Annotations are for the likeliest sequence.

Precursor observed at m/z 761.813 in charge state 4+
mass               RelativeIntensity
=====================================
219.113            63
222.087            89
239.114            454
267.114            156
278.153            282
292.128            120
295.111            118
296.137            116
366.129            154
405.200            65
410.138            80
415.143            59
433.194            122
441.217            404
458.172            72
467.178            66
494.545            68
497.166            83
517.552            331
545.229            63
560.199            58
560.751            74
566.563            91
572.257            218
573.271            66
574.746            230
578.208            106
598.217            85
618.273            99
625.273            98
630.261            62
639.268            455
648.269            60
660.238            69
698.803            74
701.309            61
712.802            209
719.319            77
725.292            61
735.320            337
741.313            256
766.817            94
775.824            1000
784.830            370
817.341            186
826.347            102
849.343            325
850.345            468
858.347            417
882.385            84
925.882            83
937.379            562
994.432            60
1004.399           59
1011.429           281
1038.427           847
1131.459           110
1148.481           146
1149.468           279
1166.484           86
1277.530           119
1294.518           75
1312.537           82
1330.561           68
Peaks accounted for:
mz,ion
239.114,b2
267.114,int. YM-CO
278.153,y2
292.128,int. YQ
295.111,int. YM
296.137,b3
366.129,int. SDY
405.200,a4
410.138,int. DYM
433.194,b4
441.217,y3
458.172,int. YMY
467.178,int. TSDY
494.545,b13+++
497.166,int. SDYM
572.257,y4
574.746,b10++
618.273,b6
630.261,b11-H2O++
639.268,b11++
701.309,b7-H2O
712.802,b12++
719.319,b7
735.320,y5
741.313,b13++
775.824,b14-H2O++
784.830,b14++
849.343,b15-H2O++
850.345,y6
858.347,b15++
882.385,b8
937.379,y7
1011.429,b9
1038.427,y8
1131.459,b10-NH3
1148.481,b10
1149.468,y9-NH3
1166.484,y9
1277.530,b11
Putative peptide: THGHGQTYEHEFGSM[Oxidation]YQTSDYMYMK, probability 0.99
Elemental formula: C132H182N34O44S3; Intensity explained: 81%; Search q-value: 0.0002; Taxon: Drosophila melanogaster; Precursor neutral mass: 3043.223 Da; Residues the ladder does not order: T1-H2, G5-Q6, M24-K25

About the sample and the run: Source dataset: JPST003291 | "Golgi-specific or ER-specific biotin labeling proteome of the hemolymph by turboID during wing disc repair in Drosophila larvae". Sample from Drosophila melanogaster. Larval hemolymph was collected; biotinylated proteins were captured on NeutrAvidin beads, trypsin-digested and desalted on SDB tips. Peptides ran on EASY-nLC 1200 with a C18 nano column and Q Exactive in data-dependent mode, with label-free quantification. Sample conditions: material: larval hemolymph; genotype: fat body Mgat2-V5-TurboID (Golgi-targeted); treatment: wing disc ablation. The protease here was trypsin. Fragmentation by HCD; spectra measured on Q Exactive.